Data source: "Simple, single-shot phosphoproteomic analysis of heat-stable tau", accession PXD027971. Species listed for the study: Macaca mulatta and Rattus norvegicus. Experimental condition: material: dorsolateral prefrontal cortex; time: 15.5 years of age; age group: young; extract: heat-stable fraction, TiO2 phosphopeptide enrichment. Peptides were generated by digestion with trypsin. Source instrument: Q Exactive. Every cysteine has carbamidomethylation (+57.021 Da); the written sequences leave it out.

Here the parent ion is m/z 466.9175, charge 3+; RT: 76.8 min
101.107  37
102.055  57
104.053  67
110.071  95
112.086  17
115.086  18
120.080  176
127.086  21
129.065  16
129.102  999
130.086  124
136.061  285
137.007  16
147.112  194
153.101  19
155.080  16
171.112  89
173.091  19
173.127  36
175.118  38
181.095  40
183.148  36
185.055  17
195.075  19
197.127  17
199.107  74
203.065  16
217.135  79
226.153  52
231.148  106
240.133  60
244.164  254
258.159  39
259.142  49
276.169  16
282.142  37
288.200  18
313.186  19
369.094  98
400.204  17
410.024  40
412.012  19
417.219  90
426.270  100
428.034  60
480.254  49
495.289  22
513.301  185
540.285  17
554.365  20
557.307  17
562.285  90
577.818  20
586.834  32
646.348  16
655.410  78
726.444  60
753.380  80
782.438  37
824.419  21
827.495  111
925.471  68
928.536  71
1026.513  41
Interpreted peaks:
147.11	y1 +K
244.16	y2 +P
753.38	y6
824.42	y7 +A
925.47	y8 +T
1026.51	y9 +T
562.29	y10²⁺ +P
276.17	b2 +KF
646.35	b6
129.10	y1-H2O
130.09	y1-NH3
226.15	y2-H2O
313.19	y3-H3PO4
426.27	y4-H3PO4
554.37	y5-H3PO4
655.41	y6-H3PO4
726.44	y7-H3PO4
827.50	y8-H3PO4
928.54	y9-H3PO4
513.30	y10-H3PO4²⁺
586.83	y11-H3PO4²⁺
258.16	b2-H2O
259.14	b2-NH3
557.31	b5-H2O
577.82	b11-H3PO4²⁺
101.11	a1
120.08	imm F
Match: KFPTTATKIS[+79.9663]PK (firm)
PTMs: phosphorylation on S10
Theoretical neutral mass: 1397.7320 Da
Matched intensity: 63%
Cleavages seen: 7 of 11